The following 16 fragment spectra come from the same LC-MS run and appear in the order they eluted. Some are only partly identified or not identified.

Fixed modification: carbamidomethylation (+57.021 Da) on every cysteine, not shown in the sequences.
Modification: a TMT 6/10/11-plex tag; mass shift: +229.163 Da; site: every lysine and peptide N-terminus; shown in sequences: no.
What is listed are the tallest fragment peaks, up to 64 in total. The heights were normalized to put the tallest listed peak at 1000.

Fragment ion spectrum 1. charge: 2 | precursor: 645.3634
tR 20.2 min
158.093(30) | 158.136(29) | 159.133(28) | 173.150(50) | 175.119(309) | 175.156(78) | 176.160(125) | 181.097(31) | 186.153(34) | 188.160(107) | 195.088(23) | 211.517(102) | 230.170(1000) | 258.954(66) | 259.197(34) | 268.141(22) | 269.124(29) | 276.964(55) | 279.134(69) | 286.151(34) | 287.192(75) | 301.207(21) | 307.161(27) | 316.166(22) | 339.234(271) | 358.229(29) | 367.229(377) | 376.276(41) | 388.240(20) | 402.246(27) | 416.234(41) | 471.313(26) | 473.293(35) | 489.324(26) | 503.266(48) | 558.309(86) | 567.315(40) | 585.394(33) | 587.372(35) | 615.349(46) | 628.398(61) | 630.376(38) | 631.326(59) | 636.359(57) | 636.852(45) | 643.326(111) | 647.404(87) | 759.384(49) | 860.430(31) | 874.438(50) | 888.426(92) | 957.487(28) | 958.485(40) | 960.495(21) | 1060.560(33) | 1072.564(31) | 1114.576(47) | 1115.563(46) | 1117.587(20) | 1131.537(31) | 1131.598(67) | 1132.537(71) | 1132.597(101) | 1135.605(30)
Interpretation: GPSGDKDR 85%
Molecular formula: C48[13C]8H94N14[15N]2O18 | Calculated mass: 1288.7141 Da | Error: -1.4 ppm
Peak annotations:
158.093(30) (y1-NH3) | 158.136(29) (?) | 159.133(28) (?) | 173.150(50) (?) | 175.119(309) (y1) | 175.156(78) (?) | 176.160(125) (?) | 181.097(31) (?) | 186.153(34) (?) | 188.160(107) (?) | 195.088(23) (?) | 211.517(102) (?) | 230.170(1000) (tag ion) | 258.954(66) (?) | 259.197(34) (a1) | 268.141(22) (?) | 269.124(29) (?) | 276.964(55) (?) | 279.134(69) (?) | 286.151(34) (?) | 287.192(75) (b1) | 301.207(21) (?) | 307.161(27) (?) | 316.166(22) (?) | 339.234(271) (?) | 358.229(29) (?) | 367.229(377) (?) | 376.276(41) (?) | 388.240(20) (?) | 402.246(27) (?) | 416.234(41) (?) | 471.313(26) (?) | 473.293(35) (?) | 489.324(26) (?) | 503.266(48) (?) | 558.309(86) (b7^2) | 567.315(40) (?) | 585.394(33) (?) | 587.372(35) (?) | 615.349(46) (?) | 628.398(61) (?) | 630.376(38) (y3-NH3) | 631.326(59) (?) | 636.359(57) (parent-H2O^2) | 636.852(45) (parent-NH3^2) | 643.326(111) (b5) | 647.404(87) (y3) | 759.384(49) (?) | 860.430(31) (?) | 874.438(50) (?) | 888.426(92) (?) | 957.487(28) (?) | 958.485(40) (?) | 960.495(21) (?) | 1060.560(33) (?) | 1072.564(31) (?) | 1114.576(47) (?) | 1115.563(46) (?) | 1117.587(20) (?) | 1131.537(31) (?) | 1131.598(67) (?) | 1132.537(71) (?) | 1132.597(101) (?) | 1135.605(30) (?)

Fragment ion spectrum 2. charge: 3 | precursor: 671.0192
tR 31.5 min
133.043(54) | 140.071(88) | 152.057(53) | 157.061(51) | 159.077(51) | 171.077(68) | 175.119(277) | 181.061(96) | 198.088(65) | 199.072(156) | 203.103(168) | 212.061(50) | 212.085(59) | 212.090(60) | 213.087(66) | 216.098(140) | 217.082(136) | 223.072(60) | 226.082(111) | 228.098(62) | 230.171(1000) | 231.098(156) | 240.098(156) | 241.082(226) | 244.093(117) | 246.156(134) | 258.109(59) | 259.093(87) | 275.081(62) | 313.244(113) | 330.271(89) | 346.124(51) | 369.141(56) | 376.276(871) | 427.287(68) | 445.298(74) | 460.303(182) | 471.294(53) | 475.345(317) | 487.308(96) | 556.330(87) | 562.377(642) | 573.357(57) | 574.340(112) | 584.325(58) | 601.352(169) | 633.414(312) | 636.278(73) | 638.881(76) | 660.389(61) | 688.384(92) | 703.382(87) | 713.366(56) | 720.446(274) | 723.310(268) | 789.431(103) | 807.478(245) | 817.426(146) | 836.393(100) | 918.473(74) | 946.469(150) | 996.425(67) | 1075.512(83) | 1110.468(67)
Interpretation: unassigned

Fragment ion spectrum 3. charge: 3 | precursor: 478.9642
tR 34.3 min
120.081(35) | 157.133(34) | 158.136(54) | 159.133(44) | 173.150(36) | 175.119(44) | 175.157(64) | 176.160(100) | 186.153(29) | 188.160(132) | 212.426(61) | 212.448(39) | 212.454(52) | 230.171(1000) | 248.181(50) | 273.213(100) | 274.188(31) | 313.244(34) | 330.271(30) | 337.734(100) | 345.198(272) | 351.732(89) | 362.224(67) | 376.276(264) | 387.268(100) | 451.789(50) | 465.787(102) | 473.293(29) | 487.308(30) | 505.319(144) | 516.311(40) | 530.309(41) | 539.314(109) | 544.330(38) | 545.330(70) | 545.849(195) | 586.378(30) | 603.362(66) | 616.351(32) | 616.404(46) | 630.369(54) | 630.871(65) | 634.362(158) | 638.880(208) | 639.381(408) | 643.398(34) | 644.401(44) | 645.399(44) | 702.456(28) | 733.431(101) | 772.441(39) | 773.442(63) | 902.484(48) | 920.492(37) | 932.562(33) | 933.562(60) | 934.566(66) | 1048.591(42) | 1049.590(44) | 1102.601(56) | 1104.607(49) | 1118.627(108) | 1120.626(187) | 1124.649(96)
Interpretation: no peptide assigned

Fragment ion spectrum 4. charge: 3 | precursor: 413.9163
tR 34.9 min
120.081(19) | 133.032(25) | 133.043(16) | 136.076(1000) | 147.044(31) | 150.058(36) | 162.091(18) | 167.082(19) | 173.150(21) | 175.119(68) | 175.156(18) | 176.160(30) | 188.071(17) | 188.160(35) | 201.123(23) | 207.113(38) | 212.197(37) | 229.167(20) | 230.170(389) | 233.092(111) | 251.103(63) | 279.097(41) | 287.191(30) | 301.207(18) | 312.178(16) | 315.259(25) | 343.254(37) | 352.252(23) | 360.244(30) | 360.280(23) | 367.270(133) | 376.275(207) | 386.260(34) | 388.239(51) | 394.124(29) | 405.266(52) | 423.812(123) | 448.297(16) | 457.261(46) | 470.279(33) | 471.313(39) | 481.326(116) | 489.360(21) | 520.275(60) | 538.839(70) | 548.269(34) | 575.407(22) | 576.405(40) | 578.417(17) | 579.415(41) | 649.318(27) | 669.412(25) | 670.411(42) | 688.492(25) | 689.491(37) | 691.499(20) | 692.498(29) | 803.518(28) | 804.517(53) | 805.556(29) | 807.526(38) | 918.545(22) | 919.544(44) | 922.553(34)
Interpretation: unassigned

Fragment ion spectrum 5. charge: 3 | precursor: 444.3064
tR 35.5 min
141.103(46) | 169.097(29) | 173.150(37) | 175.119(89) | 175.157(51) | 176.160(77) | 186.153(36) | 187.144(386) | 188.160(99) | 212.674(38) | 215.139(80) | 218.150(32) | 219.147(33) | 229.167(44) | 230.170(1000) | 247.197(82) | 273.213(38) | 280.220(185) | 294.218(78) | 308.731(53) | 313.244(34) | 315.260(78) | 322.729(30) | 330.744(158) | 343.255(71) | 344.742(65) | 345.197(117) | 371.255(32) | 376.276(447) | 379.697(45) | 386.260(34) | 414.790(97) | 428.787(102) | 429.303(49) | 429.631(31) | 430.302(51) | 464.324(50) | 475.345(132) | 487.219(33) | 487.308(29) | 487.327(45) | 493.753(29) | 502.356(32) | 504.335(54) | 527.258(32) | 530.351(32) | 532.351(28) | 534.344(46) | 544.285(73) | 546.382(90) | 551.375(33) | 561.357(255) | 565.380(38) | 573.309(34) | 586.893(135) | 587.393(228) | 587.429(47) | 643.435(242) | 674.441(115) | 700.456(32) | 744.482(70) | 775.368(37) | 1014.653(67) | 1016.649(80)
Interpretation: none found

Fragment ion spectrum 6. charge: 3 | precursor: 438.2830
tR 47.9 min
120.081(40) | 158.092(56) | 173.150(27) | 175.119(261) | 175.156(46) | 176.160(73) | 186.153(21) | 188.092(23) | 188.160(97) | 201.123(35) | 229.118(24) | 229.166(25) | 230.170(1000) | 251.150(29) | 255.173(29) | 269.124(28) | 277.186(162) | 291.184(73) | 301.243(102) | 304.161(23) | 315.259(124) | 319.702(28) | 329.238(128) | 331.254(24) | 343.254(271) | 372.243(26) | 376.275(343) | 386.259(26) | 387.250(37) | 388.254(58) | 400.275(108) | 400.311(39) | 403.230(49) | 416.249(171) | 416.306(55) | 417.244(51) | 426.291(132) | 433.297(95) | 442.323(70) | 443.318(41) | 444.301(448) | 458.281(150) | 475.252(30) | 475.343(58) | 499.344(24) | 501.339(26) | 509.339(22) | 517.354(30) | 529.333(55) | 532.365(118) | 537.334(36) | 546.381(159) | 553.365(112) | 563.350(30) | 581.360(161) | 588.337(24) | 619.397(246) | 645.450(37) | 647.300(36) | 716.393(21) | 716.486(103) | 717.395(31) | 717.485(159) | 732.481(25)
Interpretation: ITHLSGVK 99%
Molecular formula: C54[13C]8H107N13[15N]2O15 | Calculated mass: 1311.8280 Da | Error: -0.6 ppm
Peak annotations:
120.081(40) (?) | 158.092(56) (?) | 173.150(27) (?) | 175.119(261) (?) | 175.156(46) (?) | 176.160(73) (?) | 186.153(21) (?) | 188.092(23) (?) | 188.160(97) (?) | 201.123(35) (?) | 229.118(24) (?) | 229.166(25) (?) | 230.170(1000) (tag ion) | 251.150(29) (?) | 255.173(29) (?) | 269.124(28) (?) | 277.186(162) (?) | 291.184(73) (b3^2) | 301.243(102) (?) | 304.161(23) (?) | 315.259(124) (a1) | 319.702(28) (?) | 329.238(128) (?) | 331.254(24) (?) | 343.254(271) (b1) | 372.243(26) (?) | 376.275(343) (y1) | 386.259(26) (?) | 387.250(37) (?) | 388.254(58) (?) | 400.275(108) (?) | 400.311(39) (?) | 403.230(49) (?) | 416.249(171) (?) | 416.306(55) (a2) | 417.244(51) (?) | 426.291(132) (b2-H2O) | 433.297(95) (?) | 442.323(70) (?) | 443.318(41) (?) | 444.301(448) (b2) | 458.281(150) (?) | 475.252(30) (?) | 475.343(58) (y2) | 499.344(24) (?) | 501.339(26) (?) | 509.339(22) (?) | 517.354(30) (?) | 529.333(55) (?) | 532.365(118) (y3) | 537.334(36) (?) | 546.381(159) (?) | 553.365(112) (a3) | 563.350(30) (b3-H2O) | 581.360(161) (b3) | 588.337(24) (?) | 619.397(246) (y4) | 645.450(37) (?) | 647.300(36) (?) | 716.393(21) (?) | 716.486(103) (?) | 717.395(31) (?) | 717.485(159) (?) | 732.481(25) (y5)

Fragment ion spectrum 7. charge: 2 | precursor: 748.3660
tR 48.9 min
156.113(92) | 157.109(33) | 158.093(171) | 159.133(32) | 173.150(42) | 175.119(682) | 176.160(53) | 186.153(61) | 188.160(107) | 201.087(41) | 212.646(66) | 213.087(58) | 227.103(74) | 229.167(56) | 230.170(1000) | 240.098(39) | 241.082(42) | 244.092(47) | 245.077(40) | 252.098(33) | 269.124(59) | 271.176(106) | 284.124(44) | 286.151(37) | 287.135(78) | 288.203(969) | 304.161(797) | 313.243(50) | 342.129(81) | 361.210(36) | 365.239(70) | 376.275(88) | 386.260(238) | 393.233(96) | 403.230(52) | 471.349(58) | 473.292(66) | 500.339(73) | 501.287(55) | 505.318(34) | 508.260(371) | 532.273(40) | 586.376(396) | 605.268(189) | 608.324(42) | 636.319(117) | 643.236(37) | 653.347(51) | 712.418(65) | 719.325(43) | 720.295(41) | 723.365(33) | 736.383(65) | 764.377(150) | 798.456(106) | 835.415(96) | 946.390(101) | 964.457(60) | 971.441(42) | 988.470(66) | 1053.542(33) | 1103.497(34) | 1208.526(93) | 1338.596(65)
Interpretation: YDQQAEEDLR 99%
Molecular formula: C60[13C]4H99N16[15N]O24 | Calculated mass: 1494.7153 Da | Error: +1.4 ppm
Peak annotations:
156.113(92) (?) | 157.109(33) (y1-H2O) | 158.093(171) (y1-NH3) | 159.133(32) (?) | 173.150(42) (?) | 175.119(682) (y1) | 176.160(53) (?) | 186.153(61) (?) | 188.160(107) (?) | 201.087(41) (?) | 212.646(66) (?) | 213.087(58) (?) | 227.103(74) (?) | 229.167(56) (?) | 230.170(1000) (tag ion) | 240.098(39) (?) | 241.082(42) (?) | 244.092(47) (?) | 245.077(40) (?) | 252.098(33) (?) | 269.124(59) (?) | 271.176(106) (y2-NH3) | 284.124(44) (?) | 286.151(37) (?) | 287.135(78) (?) | 288.203(969) (y2) | 304.161(797) (?) | 313.243(50) (?) | 342.129(81) (?) | 361.210(36) (?) | 365.239(70) (a1) | 376.275(88) (?) | 386.260(238) (?) | 393.233(96) (b1) | 403.230(52) (y3) | 471.349(58) (?) | 473.292(66) (?) | 500.339(73) (?) | 501.287(55) (?) | 505.318(34) (?) | 508.260(371) (b2) | 532.273(40) (y4) | 586.376(396) (?) | 605.268(189) (?) | 608.324(42) (a3) | 636.319(117) (b3) | 643.236(37) (?) | 653.347(51) (?) | 712.418(65) (?) | 719.325(43) (?) | 720.295(41) (?) | 723.365(33) (?) | 736.383(65) (a4) | 764.377(150) (b4) | 798.456(106) (?) | 835.415(96) (b5) | 946.390(101) (?) | 964.457(60) (b6) | 971.441(42) (y8-NH3) | 988.470(66) (y8) | 1053.542(33) (?) | 1103.497(34) (y9) | 1208.526(93) (b8) | 1338.596(65) (?)

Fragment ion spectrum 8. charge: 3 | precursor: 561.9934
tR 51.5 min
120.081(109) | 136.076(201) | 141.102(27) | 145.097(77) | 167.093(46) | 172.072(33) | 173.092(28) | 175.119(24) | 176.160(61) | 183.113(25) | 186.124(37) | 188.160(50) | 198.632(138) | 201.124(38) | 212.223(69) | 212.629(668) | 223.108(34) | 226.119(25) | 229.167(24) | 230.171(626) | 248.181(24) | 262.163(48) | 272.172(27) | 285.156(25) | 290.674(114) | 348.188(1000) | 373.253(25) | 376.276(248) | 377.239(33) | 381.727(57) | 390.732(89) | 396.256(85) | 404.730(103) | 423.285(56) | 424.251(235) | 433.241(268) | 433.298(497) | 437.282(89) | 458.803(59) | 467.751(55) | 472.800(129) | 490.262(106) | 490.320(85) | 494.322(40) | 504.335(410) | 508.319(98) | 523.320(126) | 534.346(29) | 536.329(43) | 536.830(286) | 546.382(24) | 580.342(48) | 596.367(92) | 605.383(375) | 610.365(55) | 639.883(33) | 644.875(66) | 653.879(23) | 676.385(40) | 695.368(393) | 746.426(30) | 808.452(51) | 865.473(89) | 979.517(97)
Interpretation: unassigned

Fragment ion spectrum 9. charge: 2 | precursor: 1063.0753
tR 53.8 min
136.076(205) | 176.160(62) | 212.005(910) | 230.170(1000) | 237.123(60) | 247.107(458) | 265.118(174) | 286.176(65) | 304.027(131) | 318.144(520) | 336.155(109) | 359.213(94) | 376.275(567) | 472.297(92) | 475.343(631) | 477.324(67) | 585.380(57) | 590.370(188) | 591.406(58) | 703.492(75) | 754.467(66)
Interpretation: unknown

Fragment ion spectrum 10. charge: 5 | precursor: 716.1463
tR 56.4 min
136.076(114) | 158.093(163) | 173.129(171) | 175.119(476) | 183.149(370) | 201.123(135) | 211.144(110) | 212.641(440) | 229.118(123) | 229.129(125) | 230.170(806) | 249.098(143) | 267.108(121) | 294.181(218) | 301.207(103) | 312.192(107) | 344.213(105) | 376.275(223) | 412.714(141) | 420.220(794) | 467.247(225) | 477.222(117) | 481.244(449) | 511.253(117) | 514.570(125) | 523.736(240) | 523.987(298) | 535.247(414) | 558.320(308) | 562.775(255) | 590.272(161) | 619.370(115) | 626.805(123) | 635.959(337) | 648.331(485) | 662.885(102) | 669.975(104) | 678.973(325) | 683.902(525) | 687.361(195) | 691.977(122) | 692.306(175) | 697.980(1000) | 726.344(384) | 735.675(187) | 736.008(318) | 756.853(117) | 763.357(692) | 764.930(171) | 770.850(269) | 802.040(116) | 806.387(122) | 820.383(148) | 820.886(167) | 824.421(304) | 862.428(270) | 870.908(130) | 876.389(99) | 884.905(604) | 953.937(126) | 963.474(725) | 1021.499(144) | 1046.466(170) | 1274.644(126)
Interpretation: RGDEHHYQCQVEHEGLAQPLTVDLDSSAR 99%
Molecular formula: C147[13C]4H235N46[15N]O52S | Calculated mass: 3575.7014 Da | Error: -1.8 ppm
Peak annotations:
136.076(114) (Y immonium) | 158.093(163) (y1-NH3) | 173.129(171) (int(TV-CO)) | 175.119(476) (y1) | 183.149(370) (int(PL-CO)) | 201.123(135) (int(TV)) | 211.144(110) (int(PL)) | 212.641(440) (?) | 229.118(123) (int(VE)) | 229.129(125) (y2-NH3) | 230.170(806) (tag ion) | 249.098(143) (int(EH-H2O)) | 267.108(121) (int(EH)) | 294.181(218) (int(PLT-H2O)) | 301.207(103) (?) | 312.192(107) (int(PLT)) | 344.213(105) (?) | 376.275(223) (?) | 412.714(141) (b5^2) | 420.220(794) (y4) | 467.247(225) (?) | 477.222(117) (?) | 481.244(449) (b6^2) | 511.253(117) (?) | 514.570(125) (?) | 523.736(240) (?) | 523.987(298) (?) | 535.247(414) (y5) | 558.320(308) (b3) | 562.775(255) (b7^2) | 590.272(161) (b12^3) | 619.370(115) (?) | 626.805(123) (b8^2) | 635.959(337) (b13^3) | 648.331(485) (y6) | 662.885(102) (?) | 669.975(104) (?) | 678.973(325) (b14^3) | 683.902(525) (?) | 687.361(195) (b4) | 691.977(122) (?) | 692.306(175) (?) | 697.980(1000) (b15^3) | 726.344(384) (?) | 735.675(187) (b16^3) | 736.008(318) (b16^3 iso1) | 756.853(117) (?) | 763.357(692) (y7) | 764.930(171) (?) | 770.850(269) (b10^2) | 802.040(116) (b18^3) | 806.387(122) (?) | 820.383(148) (b11^2) | 820.886(167) (b11^2 iso1) | 824.421(304) (b5) | 862.428(270) (y8) | 870.908(130) (?) | 876.389(99) (b12-NH3^2) | 884.905(604) (b12^2) | 953.937(126) (?) | 963.474(725) (y9) | 1021.499(144) (?) | 1046.466(170) (b15^2) | 1274.644(126) (?)

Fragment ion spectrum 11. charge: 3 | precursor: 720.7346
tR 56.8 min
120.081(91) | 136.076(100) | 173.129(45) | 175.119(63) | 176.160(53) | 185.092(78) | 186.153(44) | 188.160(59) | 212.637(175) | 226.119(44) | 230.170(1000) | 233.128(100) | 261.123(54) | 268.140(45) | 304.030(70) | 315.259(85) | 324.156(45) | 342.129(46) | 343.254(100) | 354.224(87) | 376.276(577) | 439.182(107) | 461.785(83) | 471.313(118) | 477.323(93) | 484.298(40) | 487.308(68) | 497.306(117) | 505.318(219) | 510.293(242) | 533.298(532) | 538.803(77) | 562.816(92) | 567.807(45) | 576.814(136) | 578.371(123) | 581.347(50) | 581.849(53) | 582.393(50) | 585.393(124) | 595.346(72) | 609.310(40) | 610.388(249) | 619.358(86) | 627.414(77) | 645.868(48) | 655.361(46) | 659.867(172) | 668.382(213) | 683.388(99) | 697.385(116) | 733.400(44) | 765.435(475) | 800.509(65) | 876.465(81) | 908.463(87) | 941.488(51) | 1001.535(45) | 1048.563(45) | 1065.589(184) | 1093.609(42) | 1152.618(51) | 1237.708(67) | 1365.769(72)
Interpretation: unidentified

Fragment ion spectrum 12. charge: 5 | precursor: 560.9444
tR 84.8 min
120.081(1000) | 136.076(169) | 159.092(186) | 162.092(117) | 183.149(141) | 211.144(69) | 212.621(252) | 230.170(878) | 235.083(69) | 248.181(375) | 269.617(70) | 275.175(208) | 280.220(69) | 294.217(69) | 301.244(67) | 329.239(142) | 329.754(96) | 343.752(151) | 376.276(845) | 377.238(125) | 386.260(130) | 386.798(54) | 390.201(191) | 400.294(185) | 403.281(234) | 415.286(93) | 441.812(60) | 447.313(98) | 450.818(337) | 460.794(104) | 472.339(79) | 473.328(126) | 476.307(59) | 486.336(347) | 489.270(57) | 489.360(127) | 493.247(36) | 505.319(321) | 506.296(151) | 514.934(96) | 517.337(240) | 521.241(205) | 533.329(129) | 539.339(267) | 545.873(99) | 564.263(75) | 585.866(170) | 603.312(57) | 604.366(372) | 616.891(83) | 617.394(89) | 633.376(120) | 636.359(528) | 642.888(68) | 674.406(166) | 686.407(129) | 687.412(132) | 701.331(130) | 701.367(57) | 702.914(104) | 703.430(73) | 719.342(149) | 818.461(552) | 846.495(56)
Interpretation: no reliable match

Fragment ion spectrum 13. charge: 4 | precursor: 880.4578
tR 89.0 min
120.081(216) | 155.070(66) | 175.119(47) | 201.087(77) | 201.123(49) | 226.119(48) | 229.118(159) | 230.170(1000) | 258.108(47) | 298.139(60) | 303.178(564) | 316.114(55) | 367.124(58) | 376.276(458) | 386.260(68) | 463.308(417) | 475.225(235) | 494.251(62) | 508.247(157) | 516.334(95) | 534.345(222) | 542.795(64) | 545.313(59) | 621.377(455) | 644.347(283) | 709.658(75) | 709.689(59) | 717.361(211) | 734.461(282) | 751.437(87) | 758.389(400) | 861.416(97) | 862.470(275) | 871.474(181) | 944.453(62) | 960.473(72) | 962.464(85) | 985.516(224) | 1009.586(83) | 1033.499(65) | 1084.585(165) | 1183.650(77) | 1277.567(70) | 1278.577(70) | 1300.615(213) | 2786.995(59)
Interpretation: DLSGDSGTAEDLSLLSAKPQDVGTLDGDQR 90%
Molecular formula: C141[13C]8H246N38[15N]2O57 | Calculated mass: 3517.7790 Da | Error: +6.6 ppm
Peak annotations:
120.081(216) (?) | 155.070(66) (?) | 175.119(47) (y1) | 201.087(77) (?) | 201.123(49) (?) | 226.119(48) (?) | 229.118(159) (?) | 230.170(1000) (tag ion) | 258.108(47) (?) | 298.139(60) (?) | 303.178(564) (y2) | 316.114(55) (int(AED)) | 367.124(58) (?) | 376.276(458) (?) | 386.260(68) (?) | 463.308(417) (?) | 475.225(235) (y4) | 494.251(62) (?) | 508.247(157) (?) | 516.334(95) (int(SAK)) | 534.345(222) (?) | 542.795(64) (?) | 545.313(59) (b3) | 621.377(455) (?) | 644.347(283) (?) | 709.658(75) (?) | 709.689(59) (?) | 717.361(211) (b5) | 734.461(282) (?) | 751.437(87) (?) | 758.389(400) (?) | 861.416(97) (b7) | 862.470(275) (?) | 871.474(181) (?) | 944.453(62) (b8-H2O) | 960.473(72) (y9) | 962.464(85) (b8) | 985.516(224) (?) | 1009.586(83) (?) | 1033.499(65) (b9) | 1084.585(165) (?) | 1183.650(77) (?) | 1277.567(70) (b11) | 1278.577(70) (b11 iso1) | 1300.615(213) (y12) | 2786.995(59) (?)

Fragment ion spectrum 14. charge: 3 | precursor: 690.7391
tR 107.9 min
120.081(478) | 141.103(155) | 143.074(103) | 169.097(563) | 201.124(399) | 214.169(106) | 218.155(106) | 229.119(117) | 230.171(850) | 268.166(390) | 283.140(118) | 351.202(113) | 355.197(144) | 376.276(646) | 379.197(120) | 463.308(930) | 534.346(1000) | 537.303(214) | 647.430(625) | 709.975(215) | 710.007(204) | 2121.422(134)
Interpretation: not identified

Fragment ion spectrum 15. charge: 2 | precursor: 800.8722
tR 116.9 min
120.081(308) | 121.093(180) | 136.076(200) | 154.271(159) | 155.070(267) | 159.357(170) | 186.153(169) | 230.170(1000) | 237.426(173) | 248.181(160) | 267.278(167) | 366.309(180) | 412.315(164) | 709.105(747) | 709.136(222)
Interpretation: none found

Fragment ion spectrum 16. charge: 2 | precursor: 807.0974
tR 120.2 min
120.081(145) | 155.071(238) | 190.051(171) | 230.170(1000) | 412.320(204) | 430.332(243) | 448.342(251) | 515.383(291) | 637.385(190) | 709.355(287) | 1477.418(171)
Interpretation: none found

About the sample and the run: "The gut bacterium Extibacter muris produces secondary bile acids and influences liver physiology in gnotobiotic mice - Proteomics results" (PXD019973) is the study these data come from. Organism(s): Mus musculus. Mice were colonized from birth with the minimal microbiota Oligo-MM with or without Extibacter muris and fed a low-fat or high-fat diet for eight weeks. Liver proteomes were measured by TMT-labelled untargeted proteomics to assess the effect of E. muris colonization. Liver lysed in urea/CHAPS buffer, desalted, TMT-10-plex labelled; nano-UPLC (C18, 150 min gradient) on Q Exactive HF; search against mouse UniProt in ProteomeDiscoverer 2.2. Conditions of this sample: material: liver. Digestion was done with trypsin. Data were collected on Q Exactive HF.